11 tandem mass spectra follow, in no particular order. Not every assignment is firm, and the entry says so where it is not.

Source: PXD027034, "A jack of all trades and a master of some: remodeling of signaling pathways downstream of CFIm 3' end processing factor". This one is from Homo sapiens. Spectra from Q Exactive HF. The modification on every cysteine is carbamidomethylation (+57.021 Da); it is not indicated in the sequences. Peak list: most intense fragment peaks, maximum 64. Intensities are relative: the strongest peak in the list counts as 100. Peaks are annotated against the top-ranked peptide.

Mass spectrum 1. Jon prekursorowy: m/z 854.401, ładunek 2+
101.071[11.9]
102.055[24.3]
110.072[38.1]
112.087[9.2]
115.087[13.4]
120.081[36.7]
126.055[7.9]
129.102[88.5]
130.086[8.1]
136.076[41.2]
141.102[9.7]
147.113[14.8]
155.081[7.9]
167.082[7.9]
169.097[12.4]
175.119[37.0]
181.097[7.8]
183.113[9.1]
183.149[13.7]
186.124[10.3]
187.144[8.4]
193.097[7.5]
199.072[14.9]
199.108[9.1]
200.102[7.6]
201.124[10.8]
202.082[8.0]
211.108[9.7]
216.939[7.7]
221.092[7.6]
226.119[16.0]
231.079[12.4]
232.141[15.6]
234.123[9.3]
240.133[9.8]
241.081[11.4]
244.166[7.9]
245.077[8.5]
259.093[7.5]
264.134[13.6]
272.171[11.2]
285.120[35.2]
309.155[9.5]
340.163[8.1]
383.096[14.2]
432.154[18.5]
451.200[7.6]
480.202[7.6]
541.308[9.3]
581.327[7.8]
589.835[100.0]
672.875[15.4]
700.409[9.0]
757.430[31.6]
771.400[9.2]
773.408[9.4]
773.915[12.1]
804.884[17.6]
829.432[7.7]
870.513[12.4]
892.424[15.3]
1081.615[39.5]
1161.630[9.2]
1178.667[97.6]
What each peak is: 589.835 = y12 2+ | 1178.667 = y12 | 1081.615 = y11 | 175.119 = y1 | 285.120 = b3-H3PO4 | 757.430 = y8 | 432.154 = b4-H3PO4 | 232.141 = y2 | 383.096 = b3 | 870.513 = y9 | 309.155 = int PPN | 541.308 = y11 2+ | 112.087 = Imm-R-NH3 | 1161.630 = y12-NH3 | 700.409 = y7 | 202.082 = b2 | 581.327 = y12-NH3 2+
Candidates, best first:
#1 SNT[Phospho]M[Oxidation]PPNLGNAGLLGR [low, 55%]
#2 S[Phospho]NTM[Oxidation]PPNLGNAGLLGR [low, 45%]
These differ only in where the modification sits.

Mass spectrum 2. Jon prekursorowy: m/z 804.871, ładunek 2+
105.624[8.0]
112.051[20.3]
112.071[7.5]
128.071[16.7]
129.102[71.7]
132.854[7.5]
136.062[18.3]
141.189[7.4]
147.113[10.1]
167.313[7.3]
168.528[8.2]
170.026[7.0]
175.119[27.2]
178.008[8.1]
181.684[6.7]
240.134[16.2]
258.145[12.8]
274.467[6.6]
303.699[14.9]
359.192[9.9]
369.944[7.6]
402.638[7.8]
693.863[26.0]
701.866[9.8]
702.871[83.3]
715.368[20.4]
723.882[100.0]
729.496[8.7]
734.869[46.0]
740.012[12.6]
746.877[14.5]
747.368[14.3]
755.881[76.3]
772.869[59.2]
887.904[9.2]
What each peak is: no ion series assigned
Candidates, best first: no peptide assigned

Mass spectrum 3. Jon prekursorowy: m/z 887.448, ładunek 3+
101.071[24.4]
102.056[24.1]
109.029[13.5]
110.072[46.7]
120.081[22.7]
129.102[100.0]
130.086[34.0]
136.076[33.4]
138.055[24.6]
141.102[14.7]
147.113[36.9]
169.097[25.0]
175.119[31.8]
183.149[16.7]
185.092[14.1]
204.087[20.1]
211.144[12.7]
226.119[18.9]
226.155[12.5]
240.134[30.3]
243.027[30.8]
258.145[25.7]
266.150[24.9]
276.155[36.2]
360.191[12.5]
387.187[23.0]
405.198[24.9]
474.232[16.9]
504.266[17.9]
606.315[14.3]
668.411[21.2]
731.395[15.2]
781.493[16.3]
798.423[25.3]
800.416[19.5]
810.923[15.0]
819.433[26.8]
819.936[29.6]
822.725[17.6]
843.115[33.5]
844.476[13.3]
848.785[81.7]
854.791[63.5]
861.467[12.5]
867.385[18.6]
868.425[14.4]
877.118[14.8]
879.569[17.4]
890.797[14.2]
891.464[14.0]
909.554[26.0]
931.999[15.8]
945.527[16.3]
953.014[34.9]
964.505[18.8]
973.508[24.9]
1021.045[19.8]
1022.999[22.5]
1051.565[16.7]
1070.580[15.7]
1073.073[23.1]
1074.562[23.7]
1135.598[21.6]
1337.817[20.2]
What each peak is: 129.102 = y1-H2O | 854.791 = precursor-H3PO4 3+ | 110.072 = Imm-H | 147.113 = y1 | 276.155 = y2 | 130.086 = y1-NH3 | 909.554 = b8 | 258.145 = y2-H2O | 405.198 = y3 | 973.508 = b18-H3PO4 2+ | 101.071 = Imm-Q | 102.056 = Imm-E | 1074.562 = y9 | 387.187 = y3-H2O | 668.411 = b6 | 867.385 = y15-H2O 2+ | 504.266 = y4 | 945.527 = y8 | 781.493 = b7 | 731.395 = y6 | 606.315 = y10 2+ | 844.476 = y7
Candidates, best first:
#1 RITPLSLQT[Phospho]QGSSHETLNIVEEK [low, 40%]
#2 RITPLSLQTQGS[Phospho]SHETLNIVEEK [very low, 30%]
#3 RITPLSLQTQGSS[Phospho]HETLNIVEEK [very low, 25%]
These differ only in where the modification sits.

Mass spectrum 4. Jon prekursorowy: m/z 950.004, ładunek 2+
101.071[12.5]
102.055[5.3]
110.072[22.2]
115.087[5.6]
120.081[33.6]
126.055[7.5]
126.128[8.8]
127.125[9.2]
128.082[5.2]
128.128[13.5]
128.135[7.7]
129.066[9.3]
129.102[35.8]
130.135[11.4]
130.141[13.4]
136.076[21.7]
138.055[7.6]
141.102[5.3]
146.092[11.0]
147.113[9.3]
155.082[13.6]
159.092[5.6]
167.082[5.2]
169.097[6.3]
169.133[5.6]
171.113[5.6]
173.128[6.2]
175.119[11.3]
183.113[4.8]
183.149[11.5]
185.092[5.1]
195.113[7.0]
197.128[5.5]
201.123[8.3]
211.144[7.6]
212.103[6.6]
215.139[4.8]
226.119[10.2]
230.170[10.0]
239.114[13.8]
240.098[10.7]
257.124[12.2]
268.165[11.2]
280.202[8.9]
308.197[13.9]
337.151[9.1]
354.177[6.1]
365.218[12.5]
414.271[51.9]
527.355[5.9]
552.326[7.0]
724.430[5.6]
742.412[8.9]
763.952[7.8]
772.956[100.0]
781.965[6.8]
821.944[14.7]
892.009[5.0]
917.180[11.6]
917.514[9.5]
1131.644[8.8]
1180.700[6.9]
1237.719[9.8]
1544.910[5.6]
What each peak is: no ion series assigned
Candidates, best first: unidentified

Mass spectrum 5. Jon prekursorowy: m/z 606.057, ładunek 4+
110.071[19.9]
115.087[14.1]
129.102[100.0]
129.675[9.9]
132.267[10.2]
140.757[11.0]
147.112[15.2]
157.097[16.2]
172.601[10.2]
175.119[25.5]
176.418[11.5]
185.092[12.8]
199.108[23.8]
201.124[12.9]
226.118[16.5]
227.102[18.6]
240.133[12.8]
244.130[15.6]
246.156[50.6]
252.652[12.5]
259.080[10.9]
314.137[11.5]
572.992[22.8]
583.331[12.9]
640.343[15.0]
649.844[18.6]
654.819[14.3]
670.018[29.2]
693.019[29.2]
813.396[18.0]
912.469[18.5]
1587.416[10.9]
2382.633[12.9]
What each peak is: no ion series assigned
Candidates, best first: no confident match

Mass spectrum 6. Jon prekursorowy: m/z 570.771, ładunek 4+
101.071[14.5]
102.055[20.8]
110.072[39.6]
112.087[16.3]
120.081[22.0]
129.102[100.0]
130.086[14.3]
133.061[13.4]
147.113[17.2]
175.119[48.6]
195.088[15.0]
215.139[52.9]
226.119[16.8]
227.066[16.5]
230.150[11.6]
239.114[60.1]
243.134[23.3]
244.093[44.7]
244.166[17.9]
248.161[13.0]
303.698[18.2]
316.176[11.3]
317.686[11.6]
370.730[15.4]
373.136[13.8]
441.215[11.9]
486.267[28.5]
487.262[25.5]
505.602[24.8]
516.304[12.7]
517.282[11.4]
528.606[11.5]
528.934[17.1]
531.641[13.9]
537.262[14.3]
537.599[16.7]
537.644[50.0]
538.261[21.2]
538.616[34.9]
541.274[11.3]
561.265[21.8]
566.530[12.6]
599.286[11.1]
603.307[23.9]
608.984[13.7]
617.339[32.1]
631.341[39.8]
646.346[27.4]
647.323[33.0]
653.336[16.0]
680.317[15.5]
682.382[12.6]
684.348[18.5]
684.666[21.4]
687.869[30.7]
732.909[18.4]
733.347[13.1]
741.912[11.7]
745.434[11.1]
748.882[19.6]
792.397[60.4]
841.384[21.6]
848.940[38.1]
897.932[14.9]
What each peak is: 792.397 = y14-H3PO4 2+ | 215.139 = a2 | 175.119 = y1 | 848.940 = y15-H3PO4 2+ | 617.339 = y5 | 486.267 = y8 2+ | 243.134 = b2 | 561.265 = y14 3+ | 841.384 = y14 2+ | 102.055 = Imm-E | 748.882 = y13-H3PO4 2+ | 684.348 = y12-H3PO4 2+ | 112.087 = Imm-R-NH3 | 897.932 = y15 2+ | 101.071 = Imm-Q | 373.136 = int EDQ | 733.347 = y12 2+ | 745.434 = y6
Candidates, best first:
#1 LEDQLSEGRNS[Phospho]PEKAENKR [high, 99%]

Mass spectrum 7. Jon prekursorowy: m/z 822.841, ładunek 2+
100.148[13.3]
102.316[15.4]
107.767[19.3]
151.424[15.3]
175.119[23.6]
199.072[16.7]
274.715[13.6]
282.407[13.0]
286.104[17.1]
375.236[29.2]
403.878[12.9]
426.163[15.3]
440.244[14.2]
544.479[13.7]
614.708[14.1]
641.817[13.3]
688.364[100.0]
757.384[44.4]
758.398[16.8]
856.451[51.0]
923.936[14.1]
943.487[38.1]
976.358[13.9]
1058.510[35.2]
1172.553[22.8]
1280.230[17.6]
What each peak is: no ion series assigned
Candidates, best first: no peptide assigned

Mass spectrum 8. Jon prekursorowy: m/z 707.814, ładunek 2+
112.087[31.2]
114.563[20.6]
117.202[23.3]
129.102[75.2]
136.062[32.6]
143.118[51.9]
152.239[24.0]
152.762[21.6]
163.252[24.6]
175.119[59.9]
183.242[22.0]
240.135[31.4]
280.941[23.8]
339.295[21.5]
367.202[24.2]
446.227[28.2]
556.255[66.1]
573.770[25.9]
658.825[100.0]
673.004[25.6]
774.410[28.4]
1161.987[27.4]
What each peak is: no ion series assigned
Candidates, best first: unknown

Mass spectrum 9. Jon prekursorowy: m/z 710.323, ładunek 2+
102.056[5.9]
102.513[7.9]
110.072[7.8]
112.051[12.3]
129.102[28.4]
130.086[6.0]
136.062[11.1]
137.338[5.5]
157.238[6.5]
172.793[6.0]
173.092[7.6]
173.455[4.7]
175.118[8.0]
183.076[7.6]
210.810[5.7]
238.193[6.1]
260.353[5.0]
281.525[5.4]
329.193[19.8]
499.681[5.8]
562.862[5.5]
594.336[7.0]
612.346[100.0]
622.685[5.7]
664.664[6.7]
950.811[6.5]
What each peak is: no ion series assigned
Candidates, best first: unknown

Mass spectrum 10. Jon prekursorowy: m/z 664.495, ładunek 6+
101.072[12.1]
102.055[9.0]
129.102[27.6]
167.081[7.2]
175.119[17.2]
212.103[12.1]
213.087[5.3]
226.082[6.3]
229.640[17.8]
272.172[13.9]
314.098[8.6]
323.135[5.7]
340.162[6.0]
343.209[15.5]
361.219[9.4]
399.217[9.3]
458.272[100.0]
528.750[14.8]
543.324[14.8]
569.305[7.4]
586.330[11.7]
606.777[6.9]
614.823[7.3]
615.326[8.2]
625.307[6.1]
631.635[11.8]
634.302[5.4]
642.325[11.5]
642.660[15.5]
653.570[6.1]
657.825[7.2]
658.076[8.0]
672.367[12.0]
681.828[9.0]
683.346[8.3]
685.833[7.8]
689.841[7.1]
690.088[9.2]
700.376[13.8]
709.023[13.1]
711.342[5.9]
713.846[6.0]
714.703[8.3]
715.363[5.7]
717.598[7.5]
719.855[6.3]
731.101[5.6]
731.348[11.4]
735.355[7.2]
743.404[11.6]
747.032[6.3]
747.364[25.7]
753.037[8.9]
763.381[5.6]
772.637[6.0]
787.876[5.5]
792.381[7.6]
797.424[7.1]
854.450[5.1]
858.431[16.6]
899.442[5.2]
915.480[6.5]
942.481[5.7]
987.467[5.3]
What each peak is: no ion series assigned
Candidates, best first: unassigned

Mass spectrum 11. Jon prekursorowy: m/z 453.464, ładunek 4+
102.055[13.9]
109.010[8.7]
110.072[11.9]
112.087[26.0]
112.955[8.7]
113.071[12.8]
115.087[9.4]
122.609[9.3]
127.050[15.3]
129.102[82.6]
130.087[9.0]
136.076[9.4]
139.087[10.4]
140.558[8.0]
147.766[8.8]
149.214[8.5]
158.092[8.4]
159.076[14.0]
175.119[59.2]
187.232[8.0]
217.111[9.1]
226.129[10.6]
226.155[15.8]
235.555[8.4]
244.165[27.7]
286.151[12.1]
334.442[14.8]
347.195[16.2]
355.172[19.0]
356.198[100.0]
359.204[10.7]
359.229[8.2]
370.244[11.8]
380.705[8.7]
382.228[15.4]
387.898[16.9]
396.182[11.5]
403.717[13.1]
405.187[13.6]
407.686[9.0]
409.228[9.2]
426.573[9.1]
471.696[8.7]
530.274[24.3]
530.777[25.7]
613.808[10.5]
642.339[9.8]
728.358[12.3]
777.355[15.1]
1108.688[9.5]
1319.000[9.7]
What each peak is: no ion series assigned
Candidates, best first: no peptide assigned